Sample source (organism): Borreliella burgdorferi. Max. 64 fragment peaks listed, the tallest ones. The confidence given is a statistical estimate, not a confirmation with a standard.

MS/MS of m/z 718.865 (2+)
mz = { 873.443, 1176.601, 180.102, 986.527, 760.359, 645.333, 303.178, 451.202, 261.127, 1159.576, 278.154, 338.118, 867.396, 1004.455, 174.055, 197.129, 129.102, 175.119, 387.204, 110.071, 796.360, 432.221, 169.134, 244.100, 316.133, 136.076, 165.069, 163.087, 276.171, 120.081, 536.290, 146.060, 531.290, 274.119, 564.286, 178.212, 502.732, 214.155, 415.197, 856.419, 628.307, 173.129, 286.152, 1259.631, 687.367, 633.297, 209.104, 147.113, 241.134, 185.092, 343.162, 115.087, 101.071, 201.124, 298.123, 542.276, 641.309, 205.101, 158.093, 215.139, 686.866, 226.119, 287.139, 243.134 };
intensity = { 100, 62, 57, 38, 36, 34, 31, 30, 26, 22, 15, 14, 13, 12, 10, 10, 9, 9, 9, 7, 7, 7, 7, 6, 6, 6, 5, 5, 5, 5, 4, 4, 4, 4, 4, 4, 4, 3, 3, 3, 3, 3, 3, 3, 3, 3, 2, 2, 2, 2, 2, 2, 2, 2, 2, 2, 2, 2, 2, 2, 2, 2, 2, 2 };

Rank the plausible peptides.
[Acetyl]-S[Phospho]KIILNERGER
Posterior probability: 0.99
Other possibilities: none in contention

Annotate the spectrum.
175.119: y1
760.359: y6
873.443: y7
986.527: y8
338.118: b2
451.202: b3
564.286: b4
158.093: y1-NH3
286.152: y2-H2O
287.139: y2-NH3
343.162: y3-H2O
628.307: y5-H2O
856.419: y7-NH3
387.204: b6-H2O++
536.290: a4

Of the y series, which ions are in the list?
y1, y6, y7 and y8.

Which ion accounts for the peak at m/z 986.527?
m/z 986.527: y8, the last 8 residues (ILNERGER), charge 1+.

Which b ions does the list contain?
b2, b3 and b4.